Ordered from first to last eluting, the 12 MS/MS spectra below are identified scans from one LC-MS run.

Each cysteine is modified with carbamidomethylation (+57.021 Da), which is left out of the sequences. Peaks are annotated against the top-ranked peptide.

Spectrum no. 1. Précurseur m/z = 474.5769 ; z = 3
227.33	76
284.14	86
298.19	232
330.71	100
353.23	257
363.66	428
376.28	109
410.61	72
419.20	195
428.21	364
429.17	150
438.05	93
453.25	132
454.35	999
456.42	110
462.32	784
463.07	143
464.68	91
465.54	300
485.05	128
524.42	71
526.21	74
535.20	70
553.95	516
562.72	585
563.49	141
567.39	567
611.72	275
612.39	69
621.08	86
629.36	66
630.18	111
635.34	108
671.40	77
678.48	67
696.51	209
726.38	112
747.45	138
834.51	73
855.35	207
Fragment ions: y3 = 353.23 | y4 = 454.35 | y5 = 567.39 | y5^2 = 284.14 | y6 = 696.51 | y10^2 = 562.72 | y11^2 = 630.18 | b2 = 298.19 | b4 = 524.42 | b6 = 726.38 | b6^2 = 363.66 | b7 = 855.35 | b7^2 = 428.21 | b8^2 = 485.05 | b9^2 = 535.20 | b11^2 = 635.34 | y6-H2O = 678.48 | y10-H2O^2 = 553.95 | y11-H2O^2 = 621.08 | b7-H2O^2 = 419.20 | b9-H2O^2 = 526.21
Putative peptide: YK[+6.0201]PESDELTAEK[+6.0201] (99%)
Modifications: a heavy SILAC label on K2 and a heavy SILAC label on K12 | Species: Mus musculus

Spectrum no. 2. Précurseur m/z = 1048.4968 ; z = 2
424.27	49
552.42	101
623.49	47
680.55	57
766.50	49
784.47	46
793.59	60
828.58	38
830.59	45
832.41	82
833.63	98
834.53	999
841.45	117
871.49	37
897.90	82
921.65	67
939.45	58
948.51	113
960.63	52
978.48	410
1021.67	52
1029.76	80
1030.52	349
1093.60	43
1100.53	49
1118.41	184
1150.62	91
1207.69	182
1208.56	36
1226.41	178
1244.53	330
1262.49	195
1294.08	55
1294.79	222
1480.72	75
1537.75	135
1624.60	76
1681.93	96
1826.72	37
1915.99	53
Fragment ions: y4 = 424.27 | y6 = 552.42 | y7 = 623.49 | y8 = 680.55 | y10 = 834.53 | y11 = 921.65 | y12 = 978.48 | y13 = 1093.60 | y14 = 1150.62 | y15 = 1207.69 | y16 = 1294.79 | y18 = 1480.72 | y19 = 1537.75 | y20 = 1624.60 | y21 = 1681.93 | y21^2 = 841.45 | y22^2 = 897.90 | y23^2 = 948.51 | b13 = 1118.41 | b15 = 1262.49 | b24 = 1915.99 | y12-H2O = 960.63 | y21-H2O^2 = 832.41 | y23-H2O^2 = 939.45 | b9-H2O = 784.47 | b10-H2O = 871.49 | b13-H2O = 1100.53 | b15-H2O = 1244.53 | b23-H2O = 1826.72 | y15 M+1 = 1208.56
Putative peptide: LSTLGSGGESGGDGSPGGAGATAAR[+6.0201] (99%)
Modifications: a heavy SILAC label on R25 | Species: Mus musculus

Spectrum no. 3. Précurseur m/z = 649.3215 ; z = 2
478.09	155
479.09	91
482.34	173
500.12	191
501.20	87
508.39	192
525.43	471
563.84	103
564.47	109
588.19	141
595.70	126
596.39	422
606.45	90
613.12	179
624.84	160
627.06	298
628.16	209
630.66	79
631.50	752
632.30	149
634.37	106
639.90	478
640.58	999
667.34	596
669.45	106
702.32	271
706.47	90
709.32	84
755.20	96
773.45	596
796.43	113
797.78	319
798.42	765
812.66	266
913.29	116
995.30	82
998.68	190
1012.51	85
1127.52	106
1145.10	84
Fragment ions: y4 = 525.43 | y5 = 596.39 | y6 = 667.34 | y7 = 798.42 | y9 = 998.68 | y10^2 = 564.47 | b6 = 631.50 | b7 = 702.32 | b8 = 773.45 | y4-NH3 = 508.39 | b5-H2O = 482.34 | b5 or y9^2 = 500.12 | y10 or b11-H2O = 1127.52 | precursor-H2O^2 = 640.58 | b6 M+1 = 632.30
Putative peptide: AVESLMAANEEK[+6.0201] (99%)
Modifications: a heavy SILAC label on K12 | Species: Mus musculus

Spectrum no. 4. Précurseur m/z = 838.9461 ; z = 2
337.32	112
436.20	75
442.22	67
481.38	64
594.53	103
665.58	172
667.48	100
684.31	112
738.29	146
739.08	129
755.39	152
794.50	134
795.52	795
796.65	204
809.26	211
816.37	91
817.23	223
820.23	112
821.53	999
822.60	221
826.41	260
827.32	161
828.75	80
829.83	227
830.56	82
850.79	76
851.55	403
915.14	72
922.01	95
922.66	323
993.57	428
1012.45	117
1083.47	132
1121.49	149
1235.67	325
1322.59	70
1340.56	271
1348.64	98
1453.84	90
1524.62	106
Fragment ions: y3 = 337.32 | y4 = 436.20 | y6 = 594.53 | y7 = 665.58 | y8 = 794.50 | y9 = 851.55 | y10 = 922.66 | y11 = 993.57 | y12 = 1121.49 | y13 = 1235.67 | y14 = 1348.64 | b4 = 442.22 | b6 = 684.31 | b7 = 755.39 | b8 = 826.41 | b10 = 1012.45 | b11 = 1083.47 | b14 = 1340.56 | b15 = 1453.84 | b7-NH3 = 738.29 | b14-H2O = 1322.59 | precursor-H2O^2 = 829.83 | b8 M+1 = 827.32
Putative peptide: AEQINQAAGEASAVLAK[+6.0201] (99%)
Modifications: a heavy SILAC label on K17 | Species: Mus musculus

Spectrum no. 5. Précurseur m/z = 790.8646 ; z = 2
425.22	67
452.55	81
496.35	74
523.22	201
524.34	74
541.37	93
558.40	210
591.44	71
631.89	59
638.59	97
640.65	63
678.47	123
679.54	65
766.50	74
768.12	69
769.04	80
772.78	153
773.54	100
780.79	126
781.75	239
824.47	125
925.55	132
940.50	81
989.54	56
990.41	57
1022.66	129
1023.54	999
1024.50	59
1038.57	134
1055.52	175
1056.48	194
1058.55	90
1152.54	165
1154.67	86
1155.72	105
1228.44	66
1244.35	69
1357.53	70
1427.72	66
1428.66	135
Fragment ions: y4 = 523.22 | y6 = 766.50 | y8 = 1023.54 | y9 = 1152.54 | b5 = 558.40 | b9 = 1058.55 | b10 = 1244.35 | b11 = 1357.53 | b12 = 1428.66 | y10-H2O^2 = 631.89 | b5-NH3 = 541.37 | precursor-H2O^2 = 781.75 | y4 M+1 = 524.34 | y8 M+1 = 1024.50
Putative peptide: ANDQEPCGWWLAK[+6.0201] (99%)
Modifications: a heavy SILAC label on K13 | Species: Mus musculus

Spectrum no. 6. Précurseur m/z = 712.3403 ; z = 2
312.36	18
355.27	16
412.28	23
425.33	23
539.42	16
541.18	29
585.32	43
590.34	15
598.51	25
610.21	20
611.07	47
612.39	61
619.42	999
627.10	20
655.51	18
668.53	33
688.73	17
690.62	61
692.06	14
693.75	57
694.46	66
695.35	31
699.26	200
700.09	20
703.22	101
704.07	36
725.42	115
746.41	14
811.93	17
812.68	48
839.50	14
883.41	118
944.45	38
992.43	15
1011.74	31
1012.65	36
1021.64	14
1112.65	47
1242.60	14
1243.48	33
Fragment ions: y3 = 425.33 | y4 = 585.32 | y5 = 699.26 | y6 = 812.68 | y7 = 883.41 | y8 = 1012.65 | y10^2 = 619.42 | b4 = 412.28 | b5 = 541.18 | b6 = 612.39 | b7 = 725.42 | b8 = 839.50 | b10 = 1112.65 | b11 = 1243.48 | precursor-H2O^2 = 703.22 | y5 M+1 = 700.09
Putative peptide: ADPQEAINCLMR[+6.0201] (99%)
Modifications: a heavy SILAC label on R12 | Species: Mus musculus

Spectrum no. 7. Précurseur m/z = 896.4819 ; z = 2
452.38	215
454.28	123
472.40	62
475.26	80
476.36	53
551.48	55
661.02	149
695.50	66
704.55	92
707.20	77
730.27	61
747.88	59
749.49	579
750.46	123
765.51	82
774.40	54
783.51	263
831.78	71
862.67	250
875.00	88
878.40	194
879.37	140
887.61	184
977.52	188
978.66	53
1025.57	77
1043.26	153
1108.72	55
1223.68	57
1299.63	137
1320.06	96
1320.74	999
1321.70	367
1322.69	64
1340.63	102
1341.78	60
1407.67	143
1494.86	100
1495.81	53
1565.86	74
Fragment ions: y4 = 452.38 | y7 = 749.49 | y8 = 862.67 | y9 = 977.52 | y10 = 1108.72 | y12 = 1320.74 | y12^2 = 661.02 | y13 = 1407.67 | y13^2 = 704.55 | y14 = 1494.86 | y14^2 = 747.88 | y15 = 1565.86 | y15^2 = 783.51 | b5 = 472.40 | b13 = 1340.63 | y13-H2O^2 = 695.50 | y15-H2O^2 = 774.40 | b5-H2O = 454.28 | b10-H2O = 1025.57 | precursor-H2O^2 = 887.61 | y7 M+1 = 750.46 | y9 M+1 = 978.66 | y12 M+1 = 1321.70 | b13 M+1 = 1341.78 | y14 M+1 = 1495.81
Putative peptide: IIASSPDMDLPTVSALR[+6.0201] (99%)
Modifications: a heavy SILAC label on R17 | Species: Mus musculus

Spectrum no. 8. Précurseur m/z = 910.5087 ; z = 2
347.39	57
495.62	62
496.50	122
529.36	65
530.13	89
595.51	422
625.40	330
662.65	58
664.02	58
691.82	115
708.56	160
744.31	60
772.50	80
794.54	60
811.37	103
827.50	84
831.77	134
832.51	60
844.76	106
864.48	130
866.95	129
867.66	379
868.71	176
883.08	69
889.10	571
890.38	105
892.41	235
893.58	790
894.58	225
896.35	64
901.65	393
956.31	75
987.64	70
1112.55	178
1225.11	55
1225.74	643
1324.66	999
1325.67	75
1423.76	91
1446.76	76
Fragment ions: y5 = 595.51 | y6 = 708.56 | y8 = 864.48 | y12 = 1324.66 | y13 = 1423.76 | b5 = 496.50 | b8 = 827.50 | b11 = 1112.55 | b12 = 1225.74 | precursor-H2O^2 = 901.65 | y12 M+1 = 1325.67
Putative peptide: ALIVVPYAEGVIPDETK[+6.0201] (90%)
Modifications: a heavy SILAC label on K17 | Species: Mus musculus

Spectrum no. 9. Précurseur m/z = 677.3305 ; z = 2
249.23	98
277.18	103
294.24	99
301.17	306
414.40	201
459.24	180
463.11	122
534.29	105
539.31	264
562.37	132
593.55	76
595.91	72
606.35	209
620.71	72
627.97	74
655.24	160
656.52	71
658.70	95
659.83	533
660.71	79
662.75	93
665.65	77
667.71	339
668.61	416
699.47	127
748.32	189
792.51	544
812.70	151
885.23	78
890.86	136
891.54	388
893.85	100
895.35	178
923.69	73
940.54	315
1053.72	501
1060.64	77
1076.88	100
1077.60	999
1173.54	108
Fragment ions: y3 = 459.24 | y4 = 606.35 | y6 = 792.51 | y7 = 891.54 | y8 = 1077.60 | y8^2 = 539.31 | y9^2 = 620.71 | b2 = 277.18 | b3 = 463.11 | b4 = 562.37 | b6 = 748.32 | b7 = 895.35 | b9 = 1173.54 | y8-NH3 = 1060.64 | a2 = 249.23 | a4 = 534.29 | precursor-H2O^2 = 668.61
Putative peptide: LYWVDAFYDR[+6.0201] (99%)
Modifications: a heavy SILAC label on R10 | Species: Mus musculus

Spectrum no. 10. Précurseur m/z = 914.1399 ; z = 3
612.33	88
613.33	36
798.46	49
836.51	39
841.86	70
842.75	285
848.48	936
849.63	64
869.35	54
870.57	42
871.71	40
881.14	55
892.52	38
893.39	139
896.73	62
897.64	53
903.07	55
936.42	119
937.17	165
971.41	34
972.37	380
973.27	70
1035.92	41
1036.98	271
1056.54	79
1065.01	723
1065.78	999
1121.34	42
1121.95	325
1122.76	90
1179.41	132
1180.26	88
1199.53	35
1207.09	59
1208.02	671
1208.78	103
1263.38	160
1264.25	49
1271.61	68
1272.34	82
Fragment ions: y17^2 = 936.42 | y18^2 = 972.37 | y19^2 = 1036.98 | y20^2 = 1065.01 | y21^2 = 1121.95 | y22^2 = 1179.41 | y23^2 = 1208.02 | y24^2 = 1271.61 | y24^3 = 848.48 | b6 = 612.33 | b8 = 798.46 | b9 = 869.35 | b6 M+1 = 613.33
Putative peptide: VVQGDIGEANEDVTQIVEILHSGPSK[+6.0201] (90%)
Modifications: a heavy SILAC label on K26 | Species: Mus musculus

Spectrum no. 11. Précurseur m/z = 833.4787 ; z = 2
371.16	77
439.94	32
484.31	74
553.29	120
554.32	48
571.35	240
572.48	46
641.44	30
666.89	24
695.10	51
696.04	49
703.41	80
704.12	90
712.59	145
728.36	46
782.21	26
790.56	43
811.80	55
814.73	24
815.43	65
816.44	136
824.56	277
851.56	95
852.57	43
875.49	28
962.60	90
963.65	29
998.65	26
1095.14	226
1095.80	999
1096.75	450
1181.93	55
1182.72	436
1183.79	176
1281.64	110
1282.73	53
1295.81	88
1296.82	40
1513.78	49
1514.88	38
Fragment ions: y7 = 851.56 | y8 = 998.65 | y9 = 1095.80 | y10 = 1182.72 | y11 = 1295.81 | y12^2 = 712.59 | b3 = 371.16 | b4 = 484.31 | b5 = 571.35 | b7 = 815.43 | b13 = 1513.78 | y12-H2O^2 = 703.41 | b5-H2O = 553.29 | precursor-H2O^2 = 824.56 | b5 M+1 = 572.48 | y7 M+1 = 852.57 | y9 M+1 = 1096.75 | y10 M+1 = 1183.79 | y11 M+1 = 1296.82 | b13 M+1 = 1514.88
Putative peptide: IEQLSPFPFDLLLK[+6.0201] (99%)
Modifications: a heavy SILAC label on K14 | Species: Mus musculus

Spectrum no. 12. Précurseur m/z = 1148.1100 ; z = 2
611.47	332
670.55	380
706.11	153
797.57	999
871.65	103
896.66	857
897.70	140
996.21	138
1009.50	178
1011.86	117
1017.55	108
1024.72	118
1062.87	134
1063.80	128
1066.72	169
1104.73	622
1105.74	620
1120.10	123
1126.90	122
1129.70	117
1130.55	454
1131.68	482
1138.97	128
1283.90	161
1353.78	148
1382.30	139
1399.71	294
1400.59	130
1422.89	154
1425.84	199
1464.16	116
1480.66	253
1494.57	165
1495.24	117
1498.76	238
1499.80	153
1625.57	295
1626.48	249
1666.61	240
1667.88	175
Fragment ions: y5 = 611.47 | y7 = 797.57 | y8 = 896.66 | y9 = 1009.50 | y12 = 1353.78 | b9 = 871.65 | b14 = 1399.71 | b15 = 1498.76 | y10-H2O = 1104.73 | b17-NH3 = 1667.88 | precursor-H2O^2 = 1138.97 | y8 M+1 = 897.70 | b14 M+1 = 1400.59 | b15 M+1 = 1499.80
Putative peptide: INALTAASEAACLIVSVDETIK[+6.0201] (90%)
Modifications: a heavy SILAC label on K22 | Species: Mus musculus

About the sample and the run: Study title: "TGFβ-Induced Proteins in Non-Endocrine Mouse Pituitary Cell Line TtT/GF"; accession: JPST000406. The sample under study is from Mus musculus. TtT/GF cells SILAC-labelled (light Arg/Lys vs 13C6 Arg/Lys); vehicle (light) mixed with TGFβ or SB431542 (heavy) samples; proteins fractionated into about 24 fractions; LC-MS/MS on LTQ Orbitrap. Protease for the digest: trypsin. The instrument was LTQ Orbitrap. Fragments were measured at unit resolution, so match them within 0.5 m/z.